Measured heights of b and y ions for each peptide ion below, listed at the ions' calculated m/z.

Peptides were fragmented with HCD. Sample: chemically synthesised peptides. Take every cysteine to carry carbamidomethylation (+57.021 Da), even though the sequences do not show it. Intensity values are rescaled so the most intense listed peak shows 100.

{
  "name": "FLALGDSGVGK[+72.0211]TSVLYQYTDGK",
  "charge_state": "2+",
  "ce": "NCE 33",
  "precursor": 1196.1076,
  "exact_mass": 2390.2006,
  "peakList": [[147.1128, 7, "y1"], [204.1343, 37, "y2"], [261.1598, 100, "b2"], [319.1612, 24, "y3"], [332.1969, 79, "b3"], [420.2089, 30, "y4"], [583.2722, 50, "y5"], [711.3308, 27, "y6"], [874.3941, 47, "y7"], [987.4782, 38, "y8"], [1086.5466, 6, "y9"], [1173.5786, 14, "y10"], [1274.6263, 23, "y11"], [1531.7639, 28, "y13"], [1774.8857, 5, "y16"]]
}

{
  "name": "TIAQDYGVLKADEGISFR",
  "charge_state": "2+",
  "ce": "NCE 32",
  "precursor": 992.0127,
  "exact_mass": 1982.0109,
  "peakList": [[175.1190, 78, "y1"], [215.1390, 99, "b2"], [286.1761, 60, "b3"], [322.1874, 9, "y2"], [409.2194, 31, "y3"], [414.2347, 23, "b4"], [522.3035, 2, "y4"], [529.2617, 32, "b5"], [568.3090, 45, "y10++"], [579.3250, 42, "y5"], [646.3539, 32, "y12++"], [708.3675, 97, "y6"], [727.8856, 46, "y13++"], [749.3464, 14, "b7"], [785.3990, 29, "y14++"], [823.3945, 55, "y7"], [848.4149, 29, "b8"], [849.4283, 36, "y15++"], [884.9468, 84, "y16++"], [894.4316, 100, "y8"], [941.4889, 31, "y17++"], [961.4989, 14, "b9"], [1022.5266, 68, "y9"], [1135.6106, 94, "y10"], [1234.6790, 15, "y11"], [1291.7004, 75, "y12"], [1454.7638, 47, "y13"], [1569.7908, 33, "y14"], [1697.8494, 7, "y15"], [1768.8865, 21, "y16"], [1808.9065, 5, "b17"]]
}

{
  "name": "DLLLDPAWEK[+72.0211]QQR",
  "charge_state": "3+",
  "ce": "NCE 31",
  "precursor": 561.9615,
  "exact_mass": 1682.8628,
  "peakList": [[175.1190, 49, "y1"], [229.1183, 100, "b2"], [303.1775, 10, "y2"], [342.2024, 51, "b3"], [431.2361, 32, "y3"], [455.2864, 5, "b4"], [473.7407, 8, "y6++"], [509.2592, 6, "y7++"], [557.7856, 28, "y8++"], [570.3134, 2, "b5"], [615.2991, 3, "y9++"], [631.3522, 26, "y4"], [728.3832, 7, "y11++"], [738.4033, 10, "b7"], [755.3828, 2, "b12++"], [760.3948, 39, "y5"], [924.4825, 1, "b8"], [946.4741, 25, "y6"], [1017.5112, 5, "y7"], [1114.5640, 10, "y8"]]
}

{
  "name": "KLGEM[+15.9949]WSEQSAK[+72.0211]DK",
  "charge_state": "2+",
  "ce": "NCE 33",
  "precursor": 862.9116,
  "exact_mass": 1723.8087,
  "peakList": [[147.1128, 87, "y1"], [242.1863, 17, "b2"], [262.1397, 92, "y2"], [299.2078, 12, "b3"], [428.2504, 40, "b4"], [462.2558, 75, "y3"], [533.2930, 56, "y4"], [553.2527, 12, "b9++"], [620.3250, 72, "y5"], [761.3651, 13, "b6"], [789.8589, 12, "b13++"], [877.4261, 38, "y7"], [964.4582, 100, "y8"], [1105.4983, 12, "b9"], [1150.5375, 78, "y9"], [1263.5674, 25, "b11"], [1297.5729, 14, "y10"], [1463.6835, 14, "b12"], [1483.6370, 43, "y12"], [1578.7104, 24, "b13"], [1596.7211, 24, "y13"]]
}

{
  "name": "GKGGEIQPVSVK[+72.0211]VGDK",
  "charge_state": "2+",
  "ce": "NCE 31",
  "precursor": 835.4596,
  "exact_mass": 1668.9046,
  "peakList": [[147.1128, 55, "y1"], [186.1237, 60, "b2"], [243.1452, 20, "b3"], [319.1612, 38, "y3"], [418.2296, 27, "y4"], [429.2092, 54, "b5"], [542.2933, 55, "b6"], [618.3457, 37, "y5"], [626.8484, 2, "b12++"], [670.3519, 22, "b7"], [717.4141, 28, "y6"], [767.4046, 16, "b8"], [806.9489, 13, "y15++"], [903.5146, 6, "y8"], [1000.5673, 100, "y9"], [1128.6259, 31, "y10"], [1241.7100, 7, "y11"], [1252.6896, 9, "b12"], [1427.7740, 2, "y13"], [1484.7955, 13, "y14"]]
}

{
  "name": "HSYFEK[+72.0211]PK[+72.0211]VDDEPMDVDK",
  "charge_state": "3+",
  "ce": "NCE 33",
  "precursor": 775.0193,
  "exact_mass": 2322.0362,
  "peakList": [[147.1128, 67, "y1"], [225.0982, 19, "b2"], [262.1397, 29, "y2"], [361.2082, 16, "y3"], [388.1616, 20, "b3"], [476.2351, 13, "y4"], [664.2725, 31, "b5"], [704.3284, 74, "y6"], [730.3347, 33, "y12++"], [833.3710, 25, "y7"], [864.3887, 100, "b6"], [948.3979, 24, "y8"], [1063.4248, 70, "y9"], [1162.4933, 56, "y10"], [1362.6094, 21, "y11"], [1459.6621, 20, "y12"]]
}

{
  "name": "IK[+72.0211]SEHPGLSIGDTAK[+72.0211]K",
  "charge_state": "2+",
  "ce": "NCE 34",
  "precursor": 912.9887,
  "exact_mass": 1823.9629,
  "peakList": [[147.1128, 14, "y1"], [314.2074, 25, "b2"], [347.2289, 44, "y2"], [401.2395, 12, "b3"], [418.2660, 9, "y3"], [519.3137, 28, "y4"], [530.2820, 10, "b4"], [531.2955, 1, "y10++"], [579.8219, 2, "y11++"], [634.3406, 6, "y5"], [648.3513, 4, "y12++"], [653.8355, 4, "b12++"], [667.3409, 40, "b5"], [691.3621, 21, "y6"], [756.3887, 8, "y14++"], [804.4462, 6, "y7"], [821.4152, 4, "b7"], [856.4467, 11, "y15++"], [891.4782, 13, "y8"], [934.4993, 11, "b8"], [1004.5623, 4, "y9"], [1021.5313, 8, "b9"], [1061.5837, 15, "y10"], [1134.6154, 5, "b10"], [1158.6365, 100, "y11"], [1191.6368, 2, "b11"], [1295.6954, 7, "y12"], [1306.6637, 19, "b12"], [1407.7114, 6, "b13"], [1424.7380, 2, "y13"], [1478.7485, 16, "b14"], [1511.7700, 15, "y14"], [1678.8646, 5, "b15"]]
}

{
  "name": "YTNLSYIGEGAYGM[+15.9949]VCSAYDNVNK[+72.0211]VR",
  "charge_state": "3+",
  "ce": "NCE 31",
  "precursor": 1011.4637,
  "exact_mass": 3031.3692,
  "peakList": [[175.1190, 70, "y1"], [265.1183, 13, "b2"], [274.1874, 48, "y2"], [379.1612, 37, "b3"], [474.3035, 19, "y3"], [492.2453, 21, "b4"], [540.2776, 3, "y8++"], [579.2773, 9, "b5"], [588.3464, 64, "y4"], [687.4148, 29, "y5"], [742.3406, 10, "b6"], [801.4577, 49, "y6"], [850.8902, 1, "y14++"], [855.4247, 17, "b7"], [912.4462, 45, "b8"], [916.4847, 88, "y7"], [967.9404, 4, "y16++"], [1041.4888, 9, "b9"], [1079.5480, 100, "y8"], [1098.5103, 2, "b10"], [1150.5851, 38, "y9"], [1169.5474, 2, "b11"], [1227.5569, 3, "y21++"], [1237.6172, 43, "y10"], [1332.6107, 7, "b12"], [1389.6321, 2, "b13"], [1536.6675, 1, "b14"], [1635.7360, 3, "b15"]]
}

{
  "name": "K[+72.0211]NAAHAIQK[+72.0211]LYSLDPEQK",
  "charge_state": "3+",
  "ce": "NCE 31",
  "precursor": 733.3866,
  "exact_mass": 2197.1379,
  "peakList": [[147.1128, 13, "y1"], [251.1370, 4, "y4++"], [275.1714, 14, "y2"], [297.6534, 5, "b5++"], [315.1663, 9, "b2"], [333.1719, 4, "b6++"], [386.2034, 6, "b3"], [389.7140, 1, "b7++"], [404.2140, 3, "y3"], [453.7432, 7, "b8++"], [501.2667, 100, "y4"], [553.8013, 62, "b9++"], [594.2994, 6, "b5"], [610.3433, 1, "b10++"], [616.2937, 15, "y5"], [665.3365, 12, "b6"], [729.3777, 10, "y6"], [778.4206, 14, "b7"], [816.4098, 51, "y7"], [871.4596, 1, "y14++"], [906.4792, 35, "b8"], [979.4731, 75, "y8"], [1092.5571, 18, "y9"], [1106.5953, 21, "b9"], [1219.6793, 6, "b10"], [1292.6732, 3, "y10"], [1382.7427, 1, "b11"], [1533.8159, 1, "y12"], [1604.8530, 1, "y13"]]
}

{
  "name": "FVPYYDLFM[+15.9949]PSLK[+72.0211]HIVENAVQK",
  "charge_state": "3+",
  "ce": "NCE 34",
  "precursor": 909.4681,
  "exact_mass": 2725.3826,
  "peakList": [[147.1128, 100, "y1"], [247.1441, 16, "b2"], [275.1714, 29, "y2"], [374.2398, 20, "y3"], [507.2602, 24, "b4"], [519.2905, 18, "y9++"], [559.3198, 11, "y5"], [675.8906, 16, "y11++"], [688.3624, 19, "y6"], [767.9330, 43, "y13++"], [787.4308, 41, "y7"], [900.5149, 22, "y8"], [914.9849, 15, "y15++"], [971.5270, 21, "y16++"], [1020.0210, 48, "b16++"], [1029.0404, 16, "y17++"], [1037.5739, 33, "y9"], [1110.5721, 17, "y18++"], [1237.6899, 32, "y10"], [1534.8588, 51, "y13"]]
}

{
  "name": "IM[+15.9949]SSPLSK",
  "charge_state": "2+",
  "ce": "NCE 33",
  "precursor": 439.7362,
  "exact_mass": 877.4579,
  "peakList": [[147.1128, 31, "y1"], [222.6445, 4, "y4++"], [234.1448, 76, "y2"], [261.1267, 23, "b2"], [347.2289, 9, "y3"], [348.1588, 3, "b3"], [383.1942, 4, "y7++"], [435.1908, 4, "b4"], [444.2816, 100, "y4"], [531.3137, 28, "y5"], [532.2436, 5, "b5"], [618.3457, 100, "y6"], [765.3811, 67, "y7"]]
}